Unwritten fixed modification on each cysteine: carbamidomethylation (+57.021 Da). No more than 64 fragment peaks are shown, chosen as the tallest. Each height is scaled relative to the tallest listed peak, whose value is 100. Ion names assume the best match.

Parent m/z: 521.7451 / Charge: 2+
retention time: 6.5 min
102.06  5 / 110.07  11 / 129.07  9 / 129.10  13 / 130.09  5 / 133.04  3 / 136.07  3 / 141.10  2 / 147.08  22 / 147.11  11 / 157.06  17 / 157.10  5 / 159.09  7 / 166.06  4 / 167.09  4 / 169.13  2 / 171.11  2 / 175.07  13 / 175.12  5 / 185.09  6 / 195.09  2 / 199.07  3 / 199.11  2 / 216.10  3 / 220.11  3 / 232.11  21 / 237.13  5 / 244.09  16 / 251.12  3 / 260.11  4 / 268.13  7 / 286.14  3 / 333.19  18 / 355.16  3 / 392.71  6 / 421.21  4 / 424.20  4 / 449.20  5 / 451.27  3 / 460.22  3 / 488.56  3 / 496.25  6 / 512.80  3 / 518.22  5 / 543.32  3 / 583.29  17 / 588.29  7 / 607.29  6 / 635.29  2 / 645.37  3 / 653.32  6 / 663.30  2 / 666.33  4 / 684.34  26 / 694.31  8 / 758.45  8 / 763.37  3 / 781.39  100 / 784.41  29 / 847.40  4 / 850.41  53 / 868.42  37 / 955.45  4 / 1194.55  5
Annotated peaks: y1 at 147.11, y2 at 333.19, y3 at 496.25, y4 at 583.29, y5 at 684.34, y6 at 781.39, y7 at 868.42, y8 at 955.45, b2 at 175.07, y1-H2O at 129.10, y1-NH3 at 130.09, y5-H2O at 666.33, y6-H2O at 763.37, y7-H2O at 850.41, b2-H2O at 157.06, b3-H2O at 244.09, a2 at 147.08, internal SP-CO at 157.10, internal PT-CO at 171.11, internal SP at 185.09, internal PT at 199.11, internal SPT-H2O at 268.13, internal SPT at 286.14, internal PTSY at 449.20, imm Y at 136.07, imm W at 159.09
Sequences that fit:
1) SSSPTSYWK (confidence 99%)
Elemental formula: C47H67N11O16
Theoretical neutral mass: 1041.4767 Da
Mass error: -1.0 ppm
Backbone bonds with an ion: 8 of 8
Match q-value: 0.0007
Observed mass: 1041.476 Da
Residues the ladder does not order: none

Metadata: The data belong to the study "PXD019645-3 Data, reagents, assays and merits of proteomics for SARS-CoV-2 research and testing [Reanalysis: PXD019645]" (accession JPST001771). The sample: material: cells. Proteolysis: trypsin. The mass spectrometer was Orbitrap Fusion Lumos.